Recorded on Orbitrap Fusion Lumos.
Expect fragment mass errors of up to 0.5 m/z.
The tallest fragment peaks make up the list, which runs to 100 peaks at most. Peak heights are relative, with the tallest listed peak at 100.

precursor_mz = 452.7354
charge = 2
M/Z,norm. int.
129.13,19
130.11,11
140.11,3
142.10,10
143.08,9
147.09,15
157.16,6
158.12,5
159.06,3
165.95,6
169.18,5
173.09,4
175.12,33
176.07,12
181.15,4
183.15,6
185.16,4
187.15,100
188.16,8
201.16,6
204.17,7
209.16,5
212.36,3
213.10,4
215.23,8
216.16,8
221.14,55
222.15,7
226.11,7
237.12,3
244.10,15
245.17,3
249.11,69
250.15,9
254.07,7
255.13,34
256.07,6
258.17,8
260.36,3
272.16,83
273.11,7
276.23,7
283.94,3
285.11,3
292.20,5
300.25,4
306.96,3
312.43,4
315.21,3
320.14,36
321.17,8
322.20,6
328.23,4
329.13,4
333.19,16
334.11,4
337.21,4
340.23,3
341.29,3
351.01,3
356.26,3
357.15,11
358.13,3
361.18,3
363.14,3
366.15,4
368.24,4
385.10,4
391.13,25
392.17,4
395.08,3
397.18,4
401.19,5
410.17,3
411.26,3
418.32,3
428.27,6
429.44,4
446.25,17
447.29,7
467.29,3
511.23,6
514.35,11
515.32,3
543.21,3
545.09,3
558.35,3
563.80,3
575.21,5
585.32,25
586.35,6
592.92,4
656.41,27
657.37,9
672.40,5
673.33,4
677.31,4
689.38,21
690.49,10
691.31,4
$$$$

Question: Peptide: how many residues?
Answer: Residues: 8.

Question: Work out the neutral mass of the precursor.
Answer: It comes to 903.456 Da, via (m/z − 1.00728) × 2.

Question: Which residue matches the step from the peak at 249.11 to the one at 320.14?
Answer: It works out to 71.03, which fits alanine (A) (residue mass 71.04).

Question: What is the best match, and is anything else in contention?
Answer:
- (-18.01)-EHAALEPR (confident, 99%)

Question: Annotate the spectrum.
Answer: y1 175.12, a2 221.14, b2 249.11, y2-17 255.13, y2 272.16, b3 320.14, b4 391.13, b4+i 392.17, y3 401.19, y4 514.35, y4+i 515.32, y5 585.32, y5+i 586.35, y6 656.41, y6+i 657.37

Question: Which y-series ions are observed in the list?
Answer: y1, y2, y3, y4, y5 and y6.